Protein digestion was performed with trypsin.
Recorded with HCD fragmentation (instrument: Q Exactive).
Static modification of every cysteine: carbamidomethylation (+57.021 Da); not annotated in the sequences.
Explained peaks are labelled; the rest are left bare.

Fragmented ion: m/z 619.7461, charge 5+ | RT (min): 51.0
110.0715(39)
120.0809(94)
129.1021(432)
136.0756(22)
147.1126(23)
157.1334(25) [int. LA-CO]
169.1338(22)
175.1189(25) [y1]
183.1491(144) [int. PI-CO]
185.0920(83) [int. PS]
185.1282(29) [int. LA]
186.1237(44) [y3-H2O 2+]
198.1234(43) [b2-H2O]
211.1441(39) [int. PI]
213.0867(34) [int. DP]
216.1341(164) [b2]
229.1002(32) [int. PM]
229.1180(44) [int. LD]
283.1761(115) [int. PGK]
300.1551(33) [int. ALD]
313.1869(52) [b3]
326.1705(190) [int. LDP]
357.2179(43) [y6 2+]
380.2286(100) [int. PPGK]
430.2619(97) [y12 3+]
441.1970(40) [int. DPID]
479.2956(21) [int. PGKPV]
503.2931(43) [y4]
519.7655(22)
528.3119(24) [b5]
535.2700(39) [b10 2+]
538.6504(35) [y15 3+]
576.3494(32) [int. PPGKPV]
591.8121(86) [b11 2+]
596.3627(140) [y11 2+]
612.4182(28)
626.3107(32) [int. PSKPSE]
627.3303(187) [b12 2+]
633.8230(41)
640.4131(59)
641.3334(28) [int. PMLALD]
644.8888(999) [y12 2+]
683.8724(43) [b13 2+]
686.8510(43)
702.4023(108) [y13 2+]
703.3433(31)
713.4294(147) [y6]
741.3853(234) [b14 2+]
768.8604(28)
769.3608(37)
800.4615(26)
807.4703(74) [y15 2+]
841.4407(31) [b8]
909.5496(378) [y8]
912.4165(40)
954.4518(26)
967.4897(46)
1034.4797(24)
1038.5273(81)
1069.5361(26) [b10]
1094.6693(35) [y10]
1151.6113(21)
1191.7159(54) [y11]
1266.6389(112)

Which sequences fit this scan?
SKPSKPSEPMLALDPIDPPGKPVPLNITR
Estimated confidence: near certain, 99%
Also possible: none

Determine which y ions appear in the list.
y1, y4, y6, y8, y10, y11, y12, y13 and y15.

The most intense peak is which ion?
m/z 644.8888 is y12 2+: the last 12 residues (PPGKPVPLNITR), charge 2+.